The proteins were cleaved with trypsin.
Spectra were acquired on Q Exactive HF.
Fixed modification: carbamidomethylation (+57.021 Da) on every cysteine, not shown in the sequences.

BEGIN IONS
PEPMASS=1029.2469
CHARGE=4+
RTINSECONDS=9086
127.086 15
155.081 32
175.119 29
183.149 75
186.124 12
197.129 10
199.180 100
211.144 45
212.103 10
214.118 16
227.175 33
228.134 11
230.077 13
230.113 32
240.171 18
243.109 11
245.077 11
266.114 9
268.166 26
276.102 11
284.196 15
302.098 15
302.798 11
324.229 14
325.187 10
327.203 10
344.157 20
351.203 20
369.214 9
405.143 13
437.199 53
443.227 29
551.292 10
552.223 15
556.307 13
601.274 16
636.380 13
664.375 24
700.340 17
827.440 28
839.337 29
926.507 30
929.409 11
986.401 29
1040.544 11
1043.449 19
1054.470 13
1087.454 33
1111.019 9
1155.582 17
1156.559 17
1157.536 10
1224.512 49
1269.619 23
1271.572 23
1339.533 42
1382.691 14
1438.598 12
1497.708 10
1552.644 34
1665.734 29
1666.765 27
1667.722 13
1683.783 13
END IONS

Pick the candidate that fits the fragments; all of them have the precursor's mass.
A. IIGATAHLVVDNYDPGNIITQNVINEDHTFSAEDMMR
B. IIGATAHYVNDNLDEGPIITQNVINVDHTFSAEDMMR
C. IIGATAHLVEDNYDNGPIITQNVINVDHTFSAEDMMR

Which one? B, IIGATAHYVNDNLDEGPIITQNVINVDHTFSAEDMMR. b and y ions matched: 11 for A, 24 for B and 18 for C.

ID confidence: secure
Assigned peaks: a2 199.180, int. PI-CO 183.149, y3 437.199, y10 1224.512, int. PI 211.144, y11 1339.533, y13 1552.644, b2 227.175, y9 1087.454, int. TQ 230.113, int. GP 155.081, b9 926.507, y1 175.119, int. TQNV 443.227, y8 986.401, y14 1665.734, y7 839.337, b8 827.440, b16-NH3 1666.765, int. GPI 268.166, b7 664.375, b12 1269.619, int. TQN 344.157, b11 1155.582, int. VN 214.118, b3 284.196, int. GP-CO 127.086, y4 552.223, int. DEG 302.098, int. PII 324.229, b13 1382.691, int. ND 230.077, a7 636.380, y18²⁺ 1054.470, b16 1683.783, y12 1438.598, int. VN-CO 186.124, int. DE 245.077, b10 1040.544, int. NL 228.134, int. QN 243.109, int. TQ-H2O 212.103, int. NVI 327.203, b14 1497.708, y19²⁺ 1111.019